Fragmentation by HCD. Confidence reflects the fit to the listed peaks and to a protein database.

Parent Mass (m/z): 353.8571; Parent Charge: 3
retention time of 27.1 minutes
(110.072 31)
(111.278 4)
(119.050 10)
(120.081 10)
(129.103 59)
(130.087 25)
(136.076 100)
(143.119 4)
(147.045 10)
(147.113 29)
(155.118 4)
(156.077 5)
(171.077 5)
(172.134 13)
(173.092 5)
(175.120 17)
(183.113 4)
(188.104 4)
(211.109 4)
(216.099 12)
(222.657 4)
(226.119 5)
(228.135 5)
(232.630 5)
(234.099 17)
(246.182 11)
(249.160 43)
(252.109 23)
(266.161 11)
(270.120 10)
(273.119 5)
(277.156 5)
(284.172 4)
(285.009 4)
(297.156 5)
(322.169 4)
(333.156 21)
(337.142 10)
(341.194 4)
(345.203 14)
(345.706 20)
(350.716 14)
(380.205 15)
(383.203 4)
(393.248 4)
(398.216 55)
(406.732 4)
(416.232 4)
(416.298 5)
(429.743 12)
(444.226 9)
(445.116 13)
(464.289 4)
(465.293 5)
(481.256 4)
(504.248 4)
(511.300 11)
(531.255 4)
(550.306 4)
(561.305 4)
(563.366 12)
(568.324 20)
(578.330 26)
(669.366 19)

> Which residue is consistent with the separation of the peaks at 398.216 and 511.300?
Delta = 113.084; match: leucine or isoleucine (L/I) (residue mass 113.084).

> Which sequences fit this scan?
YLNTGIGGHK 99%

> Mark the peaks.
110.072	immonium H
129.103	y1-H2O
130.087	y1-NH3
136.076	immonium Y
147.113	y1
188.104	NT-CO internal
216.099	NT internal
228.135	LN internal
249.160	a2
252.109	GGH internal
266.161	y2-H2O
273.119	NTG internal
277.156	b2
284.172	y2
341.194	y3
380.205	y4-H2O
383.203	y8-H2O^2
398.216	y4
511.300	y5
531.255	b5-H2O
568.324	y6
669.366	y7